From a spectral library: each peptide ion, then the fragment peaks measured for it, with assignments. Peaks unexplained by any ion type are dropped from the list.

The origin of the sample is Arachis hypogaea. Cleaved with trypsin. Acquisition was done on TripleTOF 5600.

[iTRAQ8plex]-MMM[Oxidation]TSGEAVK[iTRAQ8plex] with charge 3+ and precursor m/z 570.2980
451.316 = 100 [y1]
436.250 = 83 [b1]
567.300 = 39 [b2]
550.383 = 29 [y2]
305.208 = 24 [whole tag]
621.418 = 21 [y3]
539.295 = 11 [a2]
187.070 = 11 [int(GE)]
408.256 = 10 [a1]
1088.475 = 8 [b7]
959.420 = 7 [b6]
807.491 = 7 [y5]
650.327 = 7 [b3-CH4SO]
815.368 = 7 [b4]
274.103 = 7 [int(SGE)]
104.051 = 6 [imm. M]
714.325 = 5 [b3]
159.076 = 5 [int(GE-CO)]
902.395 = 5 [b5]
How sure: 0.95

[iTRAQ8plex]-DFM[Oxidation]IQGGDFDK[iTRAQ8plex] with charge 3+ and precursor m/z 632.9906
420.237 = 100 [b1]
567.300 = 96 [b2]
451.315 = 82 [y1]
714.339 = 82 [b3]
566.342 = 23 [y2]
305.212 = 19 [whole tag]
713.412 = 13 [y3]
How sure: 0.99